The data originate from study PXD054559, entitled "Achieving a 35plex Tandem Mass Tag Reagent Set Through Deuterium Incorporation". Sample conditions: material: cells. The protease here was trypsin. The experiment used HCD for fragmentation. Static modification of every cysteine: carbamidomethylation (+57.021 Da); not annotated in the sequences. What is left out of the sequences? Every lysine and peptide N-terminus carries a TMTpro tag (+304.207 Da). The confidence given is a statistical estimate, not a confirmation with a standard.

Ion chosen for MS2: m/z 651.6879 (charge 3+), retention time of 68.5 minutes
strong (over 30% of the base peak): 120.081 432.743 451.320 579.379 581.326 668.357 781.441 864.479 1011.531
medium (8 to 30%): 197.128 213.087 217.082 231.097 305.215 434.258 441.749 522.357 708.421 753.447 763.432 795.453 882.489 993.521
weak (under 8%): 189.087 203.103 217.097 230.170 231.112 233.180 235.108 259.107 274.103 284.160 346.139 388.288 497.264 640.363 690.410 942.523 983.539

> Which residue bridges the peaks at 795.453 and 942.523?
The gap comes to 147.070. The residue that fits is phenylalanine (F), residue mass 147.068.

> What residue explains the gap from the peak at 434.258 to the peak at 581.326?
That is a gap of 147.068, so it matches phenylalanine (F) (residue mass 147.068).

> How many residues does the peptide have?
Number of residues: 12.

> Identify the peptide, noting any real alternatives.
EFSITEFSEGAK (firm, 99%)

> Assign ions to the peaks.
451.32: y1, 522.36: y2, 579.38: y3, 708.42: y4, 795.45: y5, 942.52: y6, 434.26: b1, 581.33: b2, 668.36: b3, 781.44: b4, 882.49: b5, 1011.53: b6, 690.41: y4-H2O, 763.43: b4-H2O, 864.48: b5-H2O, 993.52: b6-H2O, 640.36: a3, 753.45: a4, 983.54: a6, 189.09: int. SE-CO, 203.10: int. TE-CO, 213.09: int. TE-H2O, 217.08: int. SE, 217.10: int. FS-H2O, 231.10: int. TE, 235.11: int. FS, 274.10: int. SEG, 120.08: Imm-F, 305.22: tag ion

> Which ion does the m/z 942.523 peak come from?
m/z 942.523 = y6; the last 6 residues (FSEGAK), charge 1+.

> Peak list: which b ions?
b1, b2, b3, b4, b5 and b6.

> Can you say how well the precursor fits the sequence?
The deviation from the calculated m/z of 651.6869 is +1.6 ppm.